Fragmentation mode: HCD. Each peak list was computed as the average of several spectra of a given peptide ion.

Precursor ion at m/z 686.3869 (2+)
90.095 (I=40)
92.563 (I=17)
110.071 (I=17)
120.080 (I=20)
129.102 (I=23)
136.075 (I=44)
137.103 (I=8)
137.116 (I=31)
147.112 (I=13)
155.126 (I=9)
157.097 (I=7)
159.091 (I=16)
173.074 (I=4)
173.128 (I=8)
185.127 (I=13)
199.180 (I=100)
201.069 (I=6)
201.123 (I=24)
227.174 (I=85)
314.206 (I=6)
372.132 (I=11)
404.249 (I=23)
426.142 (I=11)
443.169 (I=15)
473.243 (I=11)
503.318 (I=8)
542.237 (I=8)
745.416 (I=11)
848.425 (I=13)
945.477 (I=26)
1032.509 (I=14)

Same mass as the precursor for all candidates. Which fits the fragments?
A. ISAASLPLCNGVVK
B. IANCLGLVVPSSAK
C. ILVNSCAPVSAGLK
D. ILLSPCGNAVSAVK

Answer: D

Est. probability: 99%
Fragment assignments: 129.102: y(1)-H2O | 147.112: y(1) | 173.074: int(PC-CO) | 173.128: int(LS-CO) | 199.180: a(2) | 201.069: int(PC) | 201.123: int(LS) | 227.174: b(2) | 314.206: int(LLS) | 372.132: int(PCGN) | 404.249: y(4) | 443.169: int(PCGNA) | 473.243: y(10)^2 | 503.318: y(5) | 542.237: int(PCGNAV) | 745.416: y(8) | 848.425: y(9) | 945.477: y(10) | 1032.509: y(11)